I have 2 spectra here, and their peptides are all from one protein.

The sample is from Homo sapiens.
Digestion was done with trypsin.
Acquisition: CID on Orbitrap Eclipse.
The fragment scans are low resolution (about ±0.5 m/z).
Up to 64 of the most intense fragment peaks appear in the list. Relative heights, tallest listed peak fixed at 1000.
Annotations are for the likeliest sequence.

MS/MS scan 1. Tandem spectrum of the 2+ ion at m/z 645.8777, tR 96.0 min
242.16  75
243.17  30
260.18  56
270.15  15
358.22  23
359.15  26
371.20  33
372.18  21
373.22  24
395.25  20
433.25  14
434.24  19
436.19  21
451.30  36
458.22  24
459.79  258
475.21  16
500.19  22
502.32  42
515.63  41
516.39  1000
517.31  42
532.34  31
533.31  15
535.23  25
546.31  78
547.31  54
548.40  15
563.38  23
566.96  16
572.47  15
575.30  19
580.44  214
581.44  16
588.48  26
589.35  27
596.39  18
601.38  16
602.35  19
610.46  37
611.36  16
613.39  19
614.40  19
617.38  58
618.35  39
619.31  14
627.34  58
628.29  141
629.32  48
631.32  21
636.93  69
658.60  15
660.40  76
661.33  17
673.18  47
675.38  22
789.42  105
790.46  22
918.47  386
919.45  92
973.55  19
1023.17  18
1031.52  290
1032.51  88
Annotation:
- y2-H2O, 242.16
- y2, 260.18
- y3, 373.22
- y4, 502.32
- b2, 547.31
- b2 M+1, 548.40
- y5, 631.32
- prec-H2O(2+), 636.93
- b3, 660.40
- b3 M+1, 661.33
- b4, 789.42
- b4 M+1, 790.46
- b5, 918.47
- b5 M+1, 919.45
- b6, 1031.52
- b6 M+1, 1032.51
Likeliest peptide: [TMTpro]-EILEELQL
Certainty: 99%

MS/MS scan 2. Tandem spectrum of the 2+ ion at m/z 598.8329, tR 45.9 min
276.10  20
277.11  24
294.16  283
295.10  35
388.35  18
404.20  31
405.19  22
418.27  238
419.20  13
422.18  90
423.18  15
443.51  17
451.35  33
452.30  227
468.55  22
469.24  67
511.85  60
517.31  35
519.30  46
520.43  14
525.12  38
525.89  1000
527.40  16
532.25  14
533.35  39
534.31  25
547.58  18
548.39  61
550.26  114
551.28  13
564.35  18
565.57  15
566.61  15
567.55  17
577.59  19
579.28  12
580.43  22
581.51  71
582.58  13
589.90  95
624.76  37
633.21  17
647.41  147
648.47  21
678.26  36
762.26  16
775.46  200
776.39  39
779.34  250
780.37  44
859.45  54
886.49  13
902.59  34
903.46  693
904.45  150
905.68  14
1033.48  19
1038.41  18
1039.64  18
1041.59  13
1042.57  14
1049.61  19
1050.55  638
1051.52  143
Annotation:
- y2-NH3, 277.11
- y2, 294.16
- y3-H2O, 404.20
- b1, 418.27
- b1 M+1, 419.20
- y3, 422.18
- y3 M+1, 423.18
- b2, 519.30
- b2 M+1, 520.43
- y4, 550.26
- y4 M+1, 551.28
- prec-H2O(2+), 589.90
- b3, 647.41
- b3 M+1, 648.47
- y5, 678.26
- b4, 775.46
- b4 M+1, 776.39
- y6, 779.34
- y6 M+1, 780.37
- b5, 903.46
- b5 M+1, 904.45
- b6, 1050.55
- b6 M+1, 1051.52
Likeliest peptide: [TMTpro]-ITQQQFQ
Certainty: 99%

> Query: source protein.
Recoverin (RCVRN, P35243).

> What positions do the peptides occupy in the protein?
EILEELQL (12-19), ITQQQFQ (44-50).

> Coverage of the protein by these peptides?
8%, that is 15 of 200 residues.